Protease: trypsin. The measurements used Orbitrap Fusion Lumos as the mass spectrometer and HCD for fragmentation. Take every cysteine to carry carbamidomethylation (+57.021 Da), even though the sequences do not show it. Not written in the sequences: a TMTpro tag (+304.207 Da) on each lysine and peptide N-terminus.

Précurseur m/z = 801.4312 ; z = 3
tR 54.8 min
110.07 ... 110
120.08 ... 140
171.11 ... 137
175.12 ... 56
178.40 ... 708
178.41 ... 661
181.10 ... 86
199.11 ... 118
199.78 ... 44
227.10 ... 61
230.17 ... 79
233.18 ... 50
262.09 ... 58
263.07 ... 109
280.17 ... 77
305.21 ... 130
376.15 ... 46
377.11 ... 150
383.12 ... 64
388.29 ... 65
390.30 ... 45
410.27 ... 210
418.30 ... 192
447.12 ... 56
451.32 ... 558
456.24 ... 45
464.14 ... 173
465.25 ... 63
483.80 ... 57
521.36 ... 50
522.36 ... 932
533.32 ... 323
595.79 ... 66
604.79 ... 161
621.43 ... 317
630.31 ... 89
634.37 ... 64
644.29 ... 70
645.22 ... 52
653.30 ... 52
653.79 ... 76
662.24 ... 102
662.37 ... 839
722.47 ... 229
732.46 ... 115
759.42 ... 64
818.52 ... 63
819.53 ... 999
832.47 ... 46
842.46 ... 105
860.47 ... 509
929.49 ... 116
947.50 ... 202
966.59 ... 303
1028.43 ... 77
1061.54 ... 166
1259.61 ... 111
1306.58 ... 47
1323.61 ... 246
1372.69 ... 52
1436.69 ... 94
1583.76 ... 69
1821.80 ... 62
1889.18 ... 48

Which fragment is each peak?
451.32 = y1; 522.36 = y2; 621.43 = y3; 722.47 = y4; 819.53 = y5; 410.27 = y5^2; 966.59 = y6; 483.80 = y6^2; 418.30 = b1; 533.32 = b2; 662.37 = b3; 759.42 = b4; 860.47 = b5; 947.50 = b6; 1061.54 = b7; 1323.61 = b9; 1436.69 = b10; 1583.76 = b11; 842.46 = b5-18; 929.49 = b6-18; 1259.61 = b9-64; 1306.58 = b9-17; 1372.69 = b10-64; 390.30 = a1; 634.37 = a3; 832.47 = a5; 171.11 = VA internal; 181.10 = PT-18 internal; 199.11 = PT internal; 227.10 = EP internal; 262.09 = NM[+15.9949] internal; 263.07 = M[+15.9949]D internal; 376.15 = M[+15.9949]DI internal; 377.11 = NM[+15.9949]D internal; 464.14 = SNM[+15.9949]D internal; 662.24 = PTSNM[+15.9949]D internal; 120.08 = imm(F); 305.21 = cleaved tag

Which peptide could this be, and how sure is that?
IDEPTSNM[+15.9949]DIFPTVAK (99%)

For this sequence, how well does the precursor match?
Against the calculated m/z of 801.4305, the error is +0.9 ppm.